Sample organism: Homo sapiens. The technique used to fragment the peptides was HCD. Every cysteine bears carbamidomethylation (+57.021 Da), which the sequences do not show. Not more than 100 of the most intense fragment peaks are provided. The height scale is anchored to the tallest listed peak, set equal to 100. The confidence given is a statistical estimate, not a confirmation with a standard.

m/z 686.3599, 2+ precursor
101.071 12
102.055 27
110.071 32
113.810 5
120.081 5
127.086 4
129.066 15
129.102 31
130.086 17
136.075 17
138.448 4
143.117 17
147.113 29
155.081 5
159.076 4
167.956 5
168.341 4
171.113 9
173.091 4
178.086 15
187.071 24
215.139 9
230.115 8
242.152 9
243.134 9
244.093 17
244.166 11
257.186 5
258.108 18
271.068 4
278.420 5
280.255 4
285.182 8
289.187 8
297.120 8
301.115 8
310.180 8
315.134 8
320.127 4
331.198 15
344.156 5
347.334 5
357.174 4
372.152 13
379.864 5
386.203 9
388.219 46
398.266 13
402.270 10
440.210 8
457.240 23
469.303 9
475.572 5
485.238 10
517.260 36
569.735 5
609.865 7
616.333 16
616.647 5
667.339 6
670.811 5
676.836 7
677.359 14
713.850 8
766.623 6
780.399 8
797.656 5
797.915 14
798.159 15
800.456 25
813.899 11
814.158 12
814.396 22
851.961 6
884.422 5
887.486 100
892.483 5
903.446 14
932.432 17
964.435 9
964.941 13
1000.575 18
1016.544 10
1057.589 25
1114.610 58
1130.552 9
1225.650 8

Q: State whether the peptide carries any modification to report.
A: Negative.

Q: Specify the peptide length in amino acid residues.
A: 15 residues long.

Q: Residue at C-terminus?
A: Lysine, i.e. K.

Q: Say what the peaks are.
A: {"101.071": "a_2", "102.055": "imm(E)", "127.086": "GP-CO internal", "129.066": "b_2", "129.102": "y_1-H2O", "130.086": "y_1-NH3", "143.117": "GL-CO internal", "147.113": "y_1", "155.081": "GP internal", "159.076": "GE-CO internal", "171.113": "GL internal", "187.071": "GE internal", "230.115": "a_3", "244.093": "GEG internal", "258.108": "b_3", "297.120": "b_4-H2O", "301.115": "GEGG internal", "315.134": "b_4", "331.198": "y_3", "344.156": "a_5", "357.174": "EGGL internal", "372.152": "b_5", "388.219": "y_4", "457.240": "a_6", "485.238": "b_6", "517.260": "y_5", "616.333": "y_6", "667.339": "b_8-H2O", "677.359": "p-H2O++", "800.456": "y_8", "887.486": "y_9", "1000.575": "y_10", "1057.589": "y_11", "1114.610": "y_12", "1225.650": "y_13-H2O"}

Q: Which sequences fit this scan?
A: AGEGGLSLAVEGPSK
Confidence: secure

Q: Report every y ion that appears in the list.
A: y1, y3, y4, y5, y6, y8, y9, y10, y11 and y12.

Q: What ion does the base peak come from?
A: You are looking at y_9 at m/z 887.486, which corresponds to the last 9 residues (SLAVEGPSK), charge 1+.

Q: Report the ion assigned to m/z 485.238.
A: The signal at m/z 485.238 is annotated b_6: the first 6 residues (AGEGGL), charge 1+.